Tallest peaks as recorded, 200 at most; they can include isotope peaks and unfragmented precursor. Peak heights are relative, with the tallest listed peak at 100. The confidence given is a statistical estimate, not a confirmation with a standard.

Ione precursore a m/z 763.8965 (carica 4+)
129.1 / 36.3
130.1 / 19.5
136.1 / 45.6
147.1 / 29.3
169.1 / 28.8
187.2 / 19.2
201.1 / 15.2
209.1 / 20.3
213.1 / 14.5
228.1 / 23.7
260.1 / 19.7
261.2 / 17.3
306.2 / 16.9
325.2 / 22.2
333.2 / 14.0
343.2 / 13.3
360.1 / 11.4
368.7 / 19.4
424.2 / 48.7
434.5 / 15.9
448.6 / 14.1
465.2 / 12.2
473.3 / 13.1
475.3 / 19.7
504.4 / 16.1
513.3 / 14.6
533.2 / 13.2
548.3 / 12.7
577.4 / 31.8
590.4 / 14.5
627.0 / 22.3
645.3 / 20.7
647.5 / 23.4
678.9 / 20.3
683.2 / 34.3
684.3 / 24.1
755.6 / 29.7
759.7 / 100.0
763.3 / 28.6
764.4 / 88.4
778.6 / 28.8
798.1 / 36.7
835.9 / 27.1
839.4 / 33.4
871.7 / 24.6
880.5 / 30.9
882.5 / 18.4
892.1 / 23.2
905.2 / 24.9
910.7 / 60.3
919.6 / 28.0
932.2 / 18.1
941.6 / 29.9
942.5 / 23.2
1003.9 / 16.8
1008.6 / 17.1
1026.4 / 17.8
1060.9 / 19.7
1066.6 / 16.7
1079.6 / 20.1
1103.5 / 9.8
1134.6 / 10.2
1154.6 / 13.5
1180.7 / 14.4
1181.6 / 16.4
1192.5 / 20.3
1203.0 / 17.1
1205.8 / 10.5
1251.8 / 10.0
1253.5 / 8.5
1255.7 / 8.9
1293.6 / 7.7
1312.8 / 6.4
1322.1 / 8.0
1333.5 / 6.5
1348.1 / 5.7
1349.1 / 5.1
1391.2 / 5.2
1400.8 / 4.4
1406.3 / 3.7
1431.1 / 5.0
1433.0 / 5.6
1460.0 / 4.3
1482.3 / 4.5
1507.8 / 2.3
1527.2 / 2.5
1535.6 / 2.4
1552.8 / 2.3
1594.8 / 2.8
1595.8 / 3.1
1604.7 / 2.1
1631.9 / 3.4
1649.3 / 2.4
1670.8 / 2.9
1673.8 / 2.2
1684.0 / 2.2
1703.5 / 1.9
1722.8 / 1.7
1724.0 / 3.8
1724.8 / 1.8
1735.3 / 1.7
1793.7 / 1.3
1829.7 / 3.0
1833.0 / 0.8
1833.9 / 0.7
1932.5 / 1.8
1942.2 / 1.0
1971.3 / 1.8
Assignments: {"129.1": "y1-H2O", "136.1": "imm(Y)", "147.1": "y1", "209.1": "b2-NH3", "260.1": "y2", "325.2": "b3", "343.2": "y3-H2O", "475.3": "y4", "647.5": "y11 2+", "759.7": "precursor-H2O 4+", "778.6": "y13 2+", "798.1": "b14-H2O 2+", "835.9": "y14 2+", "880.5": "y7", "892.1": "y15 2+", "941.6": "y16 2+", "1008.6": "y8", "1154.6": "b10-NH3", "1180.7": "y10", "1203.0": "y20 2+", "1293.6": "y11", "1594.8": "b14-H2O", "1595.8": "b14-NH3"}
Sequence: QPVPVQHQEQVLNDFLDGKEIYNTIK
Estimated confidence: 99%
Modifications: none; Error: -3.2 ppm; Explained intensity: 33%; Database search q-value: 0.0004; Residues the ladder does not order: Q1-V3, P4-Q6, H7-Q10, D14-F15, D17-G18, E20-Y22, N23-T24

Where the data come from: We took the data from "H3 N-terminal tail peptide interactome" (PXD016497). Source organism: Xenopus laevis. Experimental condition: material: egg extract; extract: biotinylated H3.3 N-terminal tail peptide pull-down, streptavidin beads. Proteins were subjected to digestion with trypsin. Fragmentation: HCD; instrument: Orbitrap Fusion. Low-resolution MS/MS; allow 0.5 m/z on fragment masses.